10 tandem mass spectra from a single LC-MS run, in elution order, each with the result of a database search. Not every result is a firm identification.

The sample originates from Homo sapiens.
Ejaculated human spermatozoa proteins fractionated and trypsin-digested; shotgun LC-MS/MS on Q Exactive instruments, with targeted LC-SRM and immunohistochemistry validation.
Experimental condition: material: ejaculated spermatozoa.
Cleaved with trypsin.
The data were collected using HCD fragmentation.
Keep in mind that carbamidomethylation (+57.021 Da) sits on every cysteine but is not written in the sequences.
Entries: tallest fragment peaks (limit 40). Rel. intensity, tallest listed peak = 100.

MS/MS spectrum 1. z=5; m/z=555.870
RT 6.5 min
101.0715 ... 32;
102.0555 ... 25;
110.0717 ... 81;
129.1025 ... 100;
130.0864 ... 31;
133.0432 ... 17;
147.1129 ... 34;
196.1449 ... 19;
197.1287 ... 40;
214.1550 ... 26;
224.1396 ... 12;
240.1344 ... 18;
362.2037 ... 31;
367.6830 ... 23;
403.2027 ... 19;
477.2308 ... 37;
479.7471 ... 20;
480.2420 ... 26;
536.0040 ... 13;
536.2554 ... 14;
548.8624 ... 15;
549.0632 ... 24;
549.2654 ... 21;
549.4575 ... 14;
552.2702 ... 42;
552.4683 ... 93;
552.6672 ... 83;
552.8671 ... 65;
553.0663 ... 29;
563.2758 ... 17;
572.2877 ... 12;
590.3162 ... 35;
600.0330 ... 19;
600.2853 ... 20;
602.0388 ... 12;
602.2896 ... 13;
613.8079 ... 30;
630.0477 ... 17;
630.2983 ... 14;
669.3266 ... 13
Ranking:
1. QLESHRAPGPSTCQKENQHLDSQK | 60%
Neutral mass: 2774.314 Da
Peak assignments: a1 = 101.0715, imm(E) = 102.0555, imm(H) = 110.0717, y1-H2O = 129.1025, y1-NH3 = 130.0864, imm(C(cam)) = 133.0432, y1 = 147.1129, a2 = 214.1550, b2-H2O = 224.1396, y3 = 362.2037, b6-NH3 2+ = 367.6830, b7-NH3 2+ = 403.2027, y4 = 477.2308, b9-H2O 2+ = 479.7471, b9-NH3 2+ = 480.2420, p-H2O 5+ = 552.2702, p-NH3 5+ = 552.4683, p-NH3 5+ 13C = 552.6672, p-NH3 5+ 13C2 = 552.8671, p-NH3 5+ 13C3 = 553.0663, y5 = 590.3162, y10 2+ = 613.8079, y11-NH3 2+ = 669.3266

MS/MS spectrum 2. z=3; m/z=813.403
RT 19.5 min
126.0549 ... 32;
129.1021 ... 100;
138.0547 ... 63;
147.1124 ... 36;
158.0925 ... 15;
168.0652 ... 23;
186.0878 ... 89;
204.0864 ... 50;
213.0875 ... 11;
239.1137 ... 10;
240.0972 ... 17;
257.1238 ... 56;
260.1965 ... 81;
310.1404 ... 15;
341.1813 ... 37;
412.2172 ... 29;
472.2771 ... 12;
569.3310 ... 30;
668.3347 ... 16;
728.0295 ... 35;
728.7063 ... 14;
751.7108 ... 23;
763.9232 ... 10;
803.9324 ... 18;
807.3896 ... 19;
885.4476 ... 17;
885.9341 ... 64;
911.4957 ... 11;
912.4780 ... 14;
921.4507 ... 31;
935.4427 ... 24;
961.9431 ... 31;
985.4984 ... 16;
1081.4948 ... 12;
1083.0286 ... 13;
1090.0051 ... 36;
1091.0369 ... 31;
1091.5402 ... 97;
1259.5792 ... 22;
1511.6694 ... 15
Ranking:
1. NAAPDKAPGSGDRVSGSSQSPPN[+0.9840]LK | 90%
Modified residues: deamidation on N23; Organism: Homo sapiens; Neutral mass: 2437.187 Da; Stretches of unproven order: N1-A2, P4-D5, P8-D12, R13-S20, P22-N23
Peak assignments: y1-H2O = 129.1021, y1 = 147.1124, a2 = 158.0925, b2 = 186.0878, PD internal = 213.0875, b3-H2O = 239.1137, b3-NH3 = 240.0972, b3 = 257.1238, y2 = 260.1965, PPN[+0.9840] internal = 310.1404, PDK internal = 341.1813, APDK internal = 412.2172, y4 = 472.2771, y5 = 569.3310, b7 = 668.3347, y22 3+ = 728.0295, y23 3+ = 751.7108, p-H2O 3+ = 807.3896, y18 2+ = 885.9341, y19 2+ = 921.4507, b20 2+ = 935.4427, y20 2+ = 985.4984, b12 = 1081.4948, y22-NH3 2+ = 1083.0286, b23 2+ = 1090.0051, y22 2+ = 1091.5402

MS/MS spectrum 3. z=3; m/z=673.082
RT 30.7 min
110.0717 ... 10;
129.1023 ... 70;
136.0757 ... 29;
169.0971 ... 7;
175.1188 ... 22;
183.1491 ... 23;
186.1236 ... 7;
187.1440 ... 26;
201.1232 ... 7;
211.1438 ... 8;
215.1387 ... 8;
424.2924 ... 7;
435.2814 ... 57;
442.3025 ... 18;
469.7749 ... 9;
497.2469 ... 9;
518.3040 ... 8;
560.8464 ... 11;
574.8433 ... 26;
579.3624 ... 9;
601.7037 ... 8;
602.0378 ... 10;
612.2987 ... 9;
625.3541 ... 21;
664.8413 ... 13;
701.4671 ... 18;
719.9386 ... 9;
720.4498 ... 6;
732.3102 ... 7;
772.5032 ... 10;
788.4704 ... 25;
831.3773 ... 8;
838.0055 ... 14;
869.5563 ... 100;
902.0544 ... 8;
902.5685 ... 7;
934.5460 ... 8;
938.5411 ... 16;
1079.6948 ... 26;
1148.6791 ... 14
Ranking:
1. TLKVHSSGKPIPASVVLKR | 99%
Modified residues: none; Organism: Homo sapiens; Neutral mass: 2016.224 Da; Stretches of unproven order: T1-L2, S6-K9, S14-K18
Peak assignments: imm(H) = 110.0717, PA internal = 169.0971, y1 = 175.1188, PI-CO internal = 183.1491, GK internal = 186.1236, a2 = 187.1440, PI internal = 211.1438, b2 = 215.1387, b4-H2O = 424.2924, y8 2+ = 435.2814, b4 = 442.3025, b9 2+ = 469.7749, b10 2+ = 518.3040, b11 2+ = 574.8433, b5 = 579.3624, y17 3+ = 601.7037, y17 3+ 13C = 602.0378, y6 = 701.4671, y14 2+ = 719.9386, y7 = 772.5032, y15 2+ = 788.4704, y16 2+ = 838.0055, y8 = 869.5563, y17 2+ = 902.0544, b9 = 938.5411, y10 = 1079.6948, b11 = 1148.6791

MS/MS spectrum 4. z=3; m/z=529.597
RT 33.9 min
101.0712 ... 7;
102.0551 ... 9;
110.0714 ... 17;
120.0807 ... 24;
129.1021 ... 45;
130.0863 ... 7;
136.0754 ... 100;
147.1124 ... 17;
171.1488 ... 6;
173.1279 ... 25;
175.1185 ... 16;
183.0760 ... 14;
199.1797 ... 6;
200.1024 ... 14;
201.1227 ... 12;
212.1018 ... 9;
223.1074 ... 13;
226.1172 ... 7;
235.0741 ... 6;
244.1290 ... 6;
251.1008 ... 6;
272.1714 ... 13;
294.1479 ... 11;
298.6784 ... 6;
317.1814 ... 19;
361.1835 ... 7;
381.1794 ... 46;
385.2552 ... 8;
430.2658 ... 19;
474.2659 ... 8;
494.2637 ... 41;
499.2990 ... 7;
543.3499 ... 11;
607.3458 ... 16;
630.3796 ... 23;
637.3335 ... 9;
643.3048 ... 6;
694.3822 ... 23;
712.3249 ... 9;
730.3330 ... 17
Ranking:
1. AQDKAESYSLISM[+15.9949]K | 99%
Modified residues: oxidation on M13; Organism: Homo sapiens; Neutral mass: 1585.769 Da; Stretches of unproven order: A1-Q2, D3-E6
Peak assignments: imm(Q) = 101.0712, imm(E) = 102.0551, y1-H2O = 129.1021, y1-NH3 = 130.0863, imm(Y) = 136.0754, y1 = 147.1124, SL-CO internal = 173.1279, b2-NH3 = 183.0760, b2 = 200.1024, SL internal = 201.1227, SY-CO internal = 223.1074, SM[+15.9949] internal = 235.0741, DK internal = 244.1290, SY internal = 251.1008, y2 = 294.1479, y3-CH4SO = 317.1814, y3 = 381.1794, y4-CH4SO = 430.2658, y4 = 494.2637, y5-CH4SO = 543.3499, y5 = 607.3458, y6-CH4SO = 630.3796, b6 = 643.3048, y6 = 694.3822, b7-H2O = 712.3249, b7 = 730.3330

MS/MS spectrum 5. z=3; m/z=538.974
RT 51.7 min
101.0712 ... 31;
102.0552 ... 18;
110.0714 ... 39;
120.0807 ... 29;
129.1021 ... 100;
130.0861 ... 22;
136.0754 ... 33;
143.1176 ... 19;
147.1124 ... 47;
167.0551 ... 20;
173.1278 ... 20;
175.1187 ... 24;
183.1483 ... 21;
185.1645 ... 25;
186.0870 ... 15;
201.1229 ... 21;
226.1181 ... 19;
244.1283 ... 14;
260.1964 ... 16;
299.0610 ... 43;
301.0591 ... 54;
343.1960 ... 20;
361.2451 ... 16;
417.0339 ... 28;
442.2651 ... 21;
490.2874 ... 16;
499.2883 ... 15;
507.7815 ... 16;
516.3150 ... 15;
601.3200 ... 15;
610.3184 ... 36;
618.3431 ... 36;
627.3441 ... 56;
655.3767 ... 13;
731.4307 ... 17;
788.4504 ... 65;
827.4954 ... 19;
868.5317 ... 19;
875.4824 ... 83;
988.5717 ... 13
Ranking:
1. DKVVGQISGLQETLK | 99%
Modified residues: none; Organism: Homo sapiens; Neutral mass: 1613.900 Da; Stretches of unproven order: D1-K2
Peak assignments: imm(Q) = 101.0712, imm(E) = 102.0552, y1-H2O = 129.1021, y1-NH3 = 130.0861, y1 = 147.1124, IS-CO internal = 173.1278, GQ internal = 186.0870, IS internal = 201.1229, b2-H2O = 226.1181, b2 = 244.1283, y2 = 260.1964, b3 = 343.1960, y3 = 361.2451, b4 = 442.2651, y4 = 490.2874, b5 = 499.2883, y5-NH3 = 601.3200, b6-NH3 = 610.3184, y5 = 618.3431, b6 = 627.3441, y6 = 731.4307, y7 = 788.4504, y8 = 875.4824, y9 = 988.5717

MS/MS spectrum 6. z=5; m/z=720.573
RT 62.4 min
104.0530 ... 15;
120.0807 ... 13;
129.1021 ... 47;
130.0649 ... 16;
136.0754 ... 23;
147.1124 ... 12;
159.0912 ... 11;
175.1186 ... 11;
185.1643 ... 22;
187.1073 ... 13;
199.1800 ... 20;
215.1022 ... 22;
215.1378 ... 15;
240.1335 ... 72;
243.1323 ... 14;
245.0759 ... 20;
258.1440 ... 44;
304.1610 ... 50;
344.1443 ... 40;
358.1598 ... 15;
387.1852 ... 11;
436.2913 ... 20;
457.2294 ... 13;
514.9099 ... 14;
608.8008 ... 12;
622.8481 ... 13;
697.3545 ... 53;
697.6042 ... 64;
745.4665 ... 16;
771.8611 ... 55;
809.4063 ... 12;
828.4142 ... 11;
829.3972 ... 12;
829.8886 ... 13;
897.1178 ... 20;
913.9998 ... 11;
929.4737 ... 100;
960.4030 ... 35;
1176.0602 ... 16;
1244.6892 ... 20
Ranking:
1. GSLLEDVVPPIKPPKEIEDPNDKKPEEWDER | 90%
Modified residues: none; Organism: Homo sapiens; Neutral mass: 3597.829 Da; Stretches of unproven order: G1-L3, L4-V8, P10-K12, P13-D19, P20-D22, P25-D29
Peak assignments: imm(W) = 159.0912, y1 = 175.1186, DV-CO internal = 187.1073, DV internal = 215.1022, LE-CO internal = 215.1378, b3-H2O = 240.1335, LE internal = 243.1323, ED internal = 245.0759, b3 = 258.1440, y2 = 304.1610, EDV internal = 344.1443, LED internal = 358.1598, PPIK internal = 436.2913, LEDV internal = 457.2294, y12 3+ = 514.9099, y9 2+ = 608.8008, y12 2+ = 771.8611, y22 3+ = 897.1178, y23 3+ = 929.4737, y7 = 960.4030, y19 2+ = 1176.0602

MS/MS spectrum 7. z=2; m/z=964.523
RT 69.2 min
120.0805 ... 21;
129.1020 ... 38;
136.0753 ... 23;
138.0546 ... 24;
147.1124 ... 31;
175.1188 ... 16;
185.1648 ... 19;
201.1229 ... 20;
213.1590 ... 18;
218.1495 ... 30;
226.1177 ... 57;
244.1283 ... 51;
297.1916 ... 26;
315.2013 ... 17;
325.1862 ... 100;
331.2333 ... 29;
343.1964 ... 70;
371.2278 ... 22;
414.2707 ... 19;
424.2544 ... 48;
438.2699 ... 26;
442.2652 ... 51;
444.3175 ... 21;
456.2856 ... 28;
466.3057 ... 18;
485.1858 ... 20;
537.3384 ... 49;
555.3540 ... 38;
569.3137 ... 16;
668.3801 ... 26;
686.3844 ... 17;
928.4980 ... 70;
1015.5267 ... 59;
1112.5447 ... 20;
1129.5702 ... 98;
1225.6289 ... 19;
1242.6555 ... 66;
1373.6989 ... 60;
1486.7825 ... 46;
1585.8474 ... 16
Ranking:
1. AATVVLMLNSPEEEILAK | 99%
Modified residues: none; Organism: Homo sapiens; Neutral mass: 1927.031 Da; Stretches of unproven order: A1-T3, P11-E14
Peak assignments: y1-H2O = 129.1020, y1 = 147.1124, VL-CO internal = 185.1648, y2-NH3 = 201.1229, VL internal = 213.1590, y2 = 218.1495, b3-H2O = 226.1177, b3 = 244.1283, a4 = 315.2013, b4-H2O = 325.1862, y3 = 331.2333, b4 = 343.1964, ATVV internal = 371.2278, a5 = 414.2707, b5-H2O = 424.2544, b5 = 442.2652, y4 = 444.3175, PEEE internal = 485.1858, b6-H2O = 537.3384, b6 = 555.3540, b7-H2O = 668.3801, b7 = 686.3844, y8 = 928.4980, y9 = 1015.5267, y10-NH3 = 1112.5447, y10 = 1129.5702, y11-NH3 = 1225.6289, y11 = 1242.6555, y12 = 1373.6989, y13 = 1486.7825, y14 = 1585.8474

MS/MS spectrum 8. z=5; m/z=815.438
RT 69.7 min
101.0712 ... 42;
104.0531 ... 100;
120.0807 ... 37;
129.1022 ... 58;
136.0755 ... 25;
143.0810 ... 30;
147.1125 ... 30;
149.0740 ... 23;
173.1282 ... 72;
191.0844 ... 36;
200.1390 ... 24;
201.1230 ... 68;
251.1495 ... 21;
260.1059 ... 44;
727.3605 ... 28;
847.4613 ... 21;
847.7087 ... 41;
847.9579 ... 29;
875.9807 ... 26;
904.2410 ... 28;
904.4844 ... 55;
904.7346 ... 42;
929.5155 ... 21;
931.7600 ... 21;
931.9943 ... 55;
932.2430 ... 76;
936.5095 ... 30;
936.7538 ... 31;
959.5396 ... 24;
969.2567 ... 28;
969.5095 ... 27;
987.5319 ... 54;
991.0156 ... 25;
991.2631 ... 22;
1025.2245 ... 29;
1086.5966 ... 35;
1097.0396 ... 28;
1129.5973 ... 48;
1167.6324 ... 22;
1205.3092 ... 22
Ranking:
1. ISMQNLEALLVANRDKEYQSQIALQEKESEIQLLK | 60%
Neutral mass: 4072.154 Da
Peak assignments: imm(Q) = 101.0712, imm(M) = 104.0531, y1-H2O = 129.1022, imm(Y) = 136.0755, y1 = 147.1125, a2 = 173.1282, b2 = 201.1230, y8 = 959.5396, y25 3+ = 987.5319, y26 3+ = 1025.2245, y28 3+ = 1086.5966, y29 3+ = 1129.5973, y31 3+ = 1205.3092

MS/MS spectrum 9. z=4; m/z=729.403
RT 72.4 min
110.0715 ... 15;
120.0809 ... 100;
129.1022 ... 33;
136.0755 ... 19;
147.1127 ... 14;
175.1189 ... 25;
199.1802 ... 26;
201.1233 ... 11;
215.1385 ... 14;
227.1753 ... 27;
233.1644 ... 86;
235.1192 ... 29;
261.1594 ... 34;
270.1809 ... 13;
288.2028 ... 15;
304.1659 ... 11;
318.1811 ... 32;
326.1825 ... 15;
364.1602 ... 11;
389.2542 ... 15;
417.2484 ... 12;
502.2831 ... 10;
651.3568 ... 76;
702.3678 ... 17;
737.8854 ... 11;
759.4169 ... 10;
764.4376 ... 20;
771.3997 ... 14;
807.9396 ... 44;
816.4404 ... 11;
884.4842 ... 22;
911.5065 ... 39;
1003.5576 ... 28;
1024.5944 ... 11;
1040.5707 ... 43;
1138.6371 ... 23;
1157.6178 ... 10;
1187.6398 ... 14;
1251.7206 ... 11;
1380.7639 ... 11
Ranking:
1. IFGVLAVDTLRDPHEINIFLPHEIR | 99%
Modified residues: none; Organism: Homo sapiens; Neutral mass: 2913.583 Da; Stretches of unproven order: I1-F2, L5-A6, V7-D12, P21-E23
Peak assignments: imm(H) = 110.0715, imm(F) = 120.0809, y1 = 175.1189, TL internal = 215.1385, a2 = 233.1644, PH internal = 235.1192, b2 = 261.1594, GVL internal = 270.1809, y2 = 288.2028, FGV internal = 304.1659, b3 = 318.1811, y5 2+ = 326.1825, PHE internal = 364.1602, a4 = 389.2542, b4 = 417.2484, y5 = 651.3568, y12 2+ = 759.4169, y6 = 764.4376, y13 2+ = 807.9396, y7 = 911.5065, y8 = 1024.5944, y9 = 1138.6371, y19 2+ = 1157.6178, y10 = 1251.7206, y11 = 1380.7639

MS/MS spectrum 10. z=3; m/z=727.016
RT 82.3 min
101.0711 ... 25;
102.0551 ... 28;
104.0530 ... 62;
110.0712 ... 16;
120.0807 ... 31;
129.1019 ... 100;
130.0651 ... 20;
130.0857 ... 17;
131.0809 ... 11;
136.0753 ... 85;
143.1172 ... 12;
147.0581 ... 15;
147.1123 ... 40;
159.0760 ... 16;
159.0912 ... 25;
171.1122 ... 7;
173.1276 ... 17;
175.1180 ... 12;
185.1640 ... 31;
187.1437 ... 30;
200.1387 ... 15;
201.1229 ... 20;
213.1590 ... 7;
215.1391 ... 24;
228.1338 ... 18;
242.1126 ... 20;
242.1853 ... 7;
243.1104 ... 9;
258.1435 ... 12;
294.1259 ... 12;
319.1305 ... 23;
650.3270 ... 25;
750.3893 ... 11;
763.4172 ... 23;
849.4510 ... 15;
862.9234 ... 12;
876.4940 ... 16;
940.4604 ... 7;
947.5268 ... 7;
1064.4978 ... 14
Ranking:
1. YSSVYMEAEATALLSDTSLK | 90%
Modified residues: none; Organism: Homo sapiens; Neutral mass: 2178.026 Da; Stretches of unproven order: Y1-T11, S15-L19
Peak assignments: imm(E) = 102.0551, imm(M) = 104.0530, y1-H2O = 129.1019, y1-NH3 = 130.0857, imm(Y) = 136.0753, y1 = 147.1123, y2-H2O = 242.1853, y6 = 650.3270, y7 = 763.4172, y16-H2O 2+ = 862.9234, y8 = 876.4940, y9 = 947.5268